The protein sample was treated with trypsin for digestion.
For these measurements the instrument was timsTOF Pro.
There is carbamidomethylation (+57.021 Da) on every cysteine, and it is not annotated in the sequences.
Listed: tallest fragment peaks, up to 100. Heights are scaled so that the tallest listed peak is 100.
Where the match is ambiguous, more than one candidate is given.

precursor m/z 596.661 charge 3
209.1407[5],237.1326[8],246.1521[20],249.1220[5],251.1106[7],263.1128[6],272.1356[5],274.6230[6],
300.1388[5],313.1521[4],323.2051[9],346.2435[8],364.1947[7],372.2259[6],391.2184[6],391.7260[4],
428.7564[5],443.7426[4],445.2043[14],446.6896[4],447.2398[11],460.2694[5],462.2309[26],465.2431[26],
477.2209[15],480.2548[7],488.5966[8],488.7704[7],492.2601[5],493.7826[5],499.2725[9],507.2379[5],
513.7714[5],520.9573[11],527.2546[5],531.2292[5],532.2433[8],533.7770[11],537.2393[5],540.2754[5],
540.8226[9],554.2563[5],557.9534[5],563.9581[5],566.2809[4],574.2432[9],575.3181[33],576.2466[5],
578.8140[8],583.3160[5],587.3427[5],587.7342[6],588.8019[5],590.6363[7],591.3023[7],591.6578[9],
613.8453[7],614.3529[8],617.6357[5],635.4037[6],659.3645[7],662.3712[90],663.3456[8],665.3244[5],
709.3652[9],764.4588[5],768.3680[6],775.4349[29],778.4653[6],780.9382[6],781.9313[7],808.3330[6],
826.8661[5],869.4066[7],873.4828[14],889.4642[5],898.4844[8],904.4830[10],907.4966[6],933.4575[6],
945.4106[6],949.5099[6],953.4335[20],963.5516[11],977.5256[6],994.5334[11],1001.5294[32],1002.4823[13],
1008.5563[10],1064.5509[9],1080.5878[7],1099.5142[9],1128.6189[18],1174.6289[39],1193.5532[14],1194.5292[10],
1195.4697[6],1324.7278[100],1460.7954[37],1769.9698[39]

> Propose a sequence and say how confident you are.
EVVHPPKPELSLSEAR [0.99]

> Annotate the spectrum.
[(443.7426, "y8-H2O++"), (445.2043, "y4-NH3"), (447.2398, "b4-H2O"), (460.2694, "HPPK internal"), (462.2309, "y4"), (465.2431, "b4"), (492.2601, "y9-H2O++"), (575.3181, "y5"), (613.8453, "y11++"), (659.3645, "b6"), (662.3712, "y12++"), (775.4349, "y7"), (904.4830, "y8"), (1001.5294, "y9"), (1460.7954, "y13")]